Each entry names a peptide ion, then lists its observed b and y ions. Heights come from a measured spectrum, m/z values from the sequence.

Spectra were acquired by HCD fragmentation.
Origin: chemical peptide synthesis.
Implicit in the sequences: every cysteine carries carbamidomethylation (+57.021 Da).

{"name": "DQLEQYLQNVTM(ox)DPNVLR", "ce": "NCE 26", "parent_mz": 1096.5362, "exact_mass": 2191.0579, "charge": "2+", "ions": [[175.119,17,"y1"],[244.093,31,"b2"],[288.203,26,"y2"],[357.177,23,"b3"],[387.271,6,"y3"],[486.219,25,"b4"],[501.314,3,"y4"],[598.367,73,"y5"],[614.278,19,"b5"],[708.369,1,"y12++"],[713.394,47,"y6"],[777.341,48,"b6"],[789.901,1,"y13++"],[853.930,10,"y14++"],[860.429,25,"y7"],[890.425,35,"b7"],[918.451,8,"y15++"],[961.477,100,"y8"],[974.993,9,"y16++"],[1018.484,21,"b8"],[1060.546,25,"y9"],[1132.527,10,"b9"],[1174.589,64,"y10"],[1231.595,38,"b10"],[1302.647,52,"y11"],[1332.643,5,"b11"],[1415.731,37,"y12"],[1479.678,4,"b12"],[1578.794,19,"y13"],[1594.705,4,"b13"],[1706.853,5,"y14"]]}

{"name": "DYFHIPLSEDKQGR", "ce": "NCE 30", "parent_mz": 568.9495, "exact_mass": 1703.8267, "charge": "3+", "ions": [[175.119,7,"y1"],[232.140,8,"y2"],[244.651,11,"y4++"],[279.098,27,"b2"],[302.164,23,"y5++"],[338.658,1,"b5++"],[360.199,23,"y3"],[366.685,3,"y6++"],[387.184,5,"b6++"],[410.201,17,"y7++"],[426.166,2,"b3"],[443.727,2,"b7++"],[466.743,6,"y8++"],[487.243,2,"b8++"],[488.294,19,"y4"],[515.270,100,"y9++"],[563.225,30,"b4"],[571.812,47,"y10++"],[603.321,24,"y5"],[640.341,26,"y11++"],[676.309,42,"b5"],[713.875,17,"y12++"],[732.363,14,"y6"],[737.354,2,"b12++"],[773.362,6,"b6"],[819.396,34,"y7"],[886.446,6,"b7"],[932.480,6,"y8"],[973.478,2,"b8"],[1029.532,58,"y9"],[1102.520,2,"b9"],[1142.616,4,"y10"],[1217.547,2,"b10"]]}

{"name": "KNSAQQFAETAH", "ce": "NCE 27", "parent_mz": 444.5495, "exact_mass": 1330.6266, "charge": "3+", "ions": [[156.077,62,"y1"],[201.111,1,"b4++"],[227.114,16,"y2"],[243.145,4,"b2"],[264.624,7,"y5++"],[265.140,22,"b5++"],[328.162,27,"y3"],[329.169,20,"b6++"],[330.177,5,"b3"],[338.158,7,"y6++"],[401.214,30,"b4"],[402.704,6,"b7++"],[457.204,47,"y4"],[501.736,1,"y9++"],[528.241,100,"y5"],[529.273,46,"b5"],[545.252,1,"y10++"],[657.331,49,"b6"],[675.310,43,"y6"],[803.368,5,"y7"],[804.400,7,"b7"]]}

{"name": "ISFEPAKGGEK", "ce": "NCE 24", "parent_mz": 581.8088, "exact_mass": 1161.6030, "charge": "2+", "ions": [[147.113,5,"y1"],[201.123,16,"b2"],[333.177,1,"y3"],[343.695,7,"y7++"],[348.192,5,"b3"],[390.198,7,"y4"],[408.217,3,"y8++"],[477.234,20,"b4"],[481.751,52,"y9++"],[518.293,3,"y5"],[525.267,72,"y10++"],[574.287,1,"b5"],[589.330,3,"y6"],[686.383,100,"y7"],[773.419,1,"b7"],[815.426,22,"y8"],[830.441,1,"b8"],[887.462,1,"b9"],[962.494,32,"y9"],[1016.505,6,"b10"],[1049.526,21,"y10"]]}

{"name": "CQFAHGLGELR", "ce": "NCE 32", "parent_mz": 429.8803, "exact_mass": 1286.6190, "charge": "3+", "ions": [[175.119,20,"y1"],[237.637,1,"y4++"],[288.203,50,"y2"],[289.096,13,"b2"],[294.179,1,"y5++"],[322.634,8,"b5++"],[351.145,4,"b6++"],[391.219,60,"y7++"],[417.246,4,"y3"],[426.738,12,"y8++"],[436.165,10,"b3"],[474.267,50,"y4"],[500.272,12,"y9++"],[507.202,5,"b4"],[564.301,1,"y10++"],[587.351,21,"y5"],[644.373,100,"y6"],[701.282,2,"b6"],[781.432,12,"y7"],[852.469,6,"y8"]]}

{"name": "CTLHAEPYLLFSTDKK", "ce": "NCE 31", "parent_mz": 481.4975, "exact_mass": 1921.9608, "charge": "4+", "ions": [[138.108,3,"y2++"],[147.113,15,"y1"],[256.618,9,"b4++"],[262.086,6,"b2"],[275.208,48,"y2"],[289.661,9,"y5++"],[292.136,7,"b5++"],[356.658,11,"b6++"],[363.195,16,"y6++"],[390.235,13,"y3"],[404.561,3,"y10+++"],[405.184,78,"b7++"],[419.737,6,"y7++"],[476.279,2,"y8++"],[486.716,18,"b8++"],[491.282,28,"y4"],[512.229,13,"b4"],[543.258,30,"b9++"],[578.314,100,"y5"],[583.266,11,"b5"],[606.337,10,"y10++"],[712.308,51,"b6"],[725.383,93,"y6"],[809.361,18,"b7"],[838.467,27,"y7"],[951.551,8,"y8"],[972.424,98,"b8"],[1085.508,36,"b9"],[1114.614,5,"y9"],[1198.593,5,"b10"]]}

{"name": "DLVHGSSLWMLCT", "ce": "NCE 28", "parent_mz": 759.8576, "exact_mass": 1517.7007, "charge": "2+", "ions": [[120.066,5,"y1"],[229.118,4,"b2"],[280.096,100,"y2"],[328.187,1,"b3"],[393.180,20,"y3"],[465.246,6,"b4"],[498.251,19,"b9++"],[522.267,3,"b5"],[524.221,8,"y4"],[563.771,23,"b10++"],[609.299,5,"b6"],[620.313,14,"b11++"],[696.331,7,"b7"],[700.328,5,"b12++"],[710.300,5,"y5"],[809.415,22,"b8"],[995.495,60,"b9"],[1126.535,76,"b10"],[1239.619,63,"b11"]]}

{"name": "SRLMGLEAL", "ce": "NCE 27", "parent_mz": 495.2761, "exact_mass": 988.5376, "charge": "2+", "ions": [[132.102,47,"y1"],[203.139,34,"y2"],[244.140,2,"b2"],[329.689,4,"b6++"],[332.182,1,"y3"],[357.224,2,"b3"],[394.210,7,"b7++"],[429.729,2,"b8++"],[488.265,6,"b4"],[545.286,10,"b5"],[658.370,32,"b6"],[746.412,3,"y7"],[787.413,100,"b7"],[858.450,55,"b8"]]}

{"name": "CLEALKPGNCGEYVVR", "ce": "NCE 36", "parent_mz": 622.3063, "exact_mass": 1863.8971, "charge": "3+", "ions": [[175.119,20,"y1"],[274.122,17,"b2"],[274.187,6,"y2"],[373.256,2,"y3"],[403.165,12,"b3"],[474.202,2,"b4"],[536.319,13,"y4"],[575.769,23,"y10++"],[639.817,15,"y11++"],[665.362,2,"y5"],[696.359,2,"y12++"],[722.383,12,"y6"],[731.877,2,"y13++"],[796.398,2,"y14++"],[882.414,7,"y7"],[996.457,3,"y8"],[1053.478,14,"y9"],[1150.531,100,"y10"],[1278.626,2,"y11"]]}

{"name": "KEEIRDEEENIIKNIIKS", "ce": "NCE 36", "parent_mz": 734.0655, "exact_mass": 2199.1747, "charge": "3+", "ions": [[106.050,5,"y1"],[234.145,100,"y2"],[258.145,5,"b2"],[347.229,10,"y3"],[386.203,5,"b6++"],[387.187,5,"b3"],[408.271,3,"y7++"],[450.725,3,"b7++"],[460.313,3,"y4"],[500.271,2,"b4"],[515.246,10,"b8++"],[574.356,8,"y5"],[579.767,19,"b9++"],[586.356,1,"y10++"],[636.789,95,"b10++"],[656.373,4,"b5"],[693.331,71,"b11++"],[702.451,15,"y6"],[749.873,32,"b12++"],[771.400,6,"b6"],[813.920,10,"b13++"],[815.535,13,"y7"],[870.942,38,"b14++"],[900.442,5,"b7"],[927.484,23,"b15++"],[972.026,3,"y16++"],[984.026,16,"b16++"],[1029.485,7,"b8"],[1036.547,4,"y17++"],[1158.527,10,"b9"],[1272.570,15,"b10"],[1385.654,6,"b11"],[1498.738,5,"b12"]]}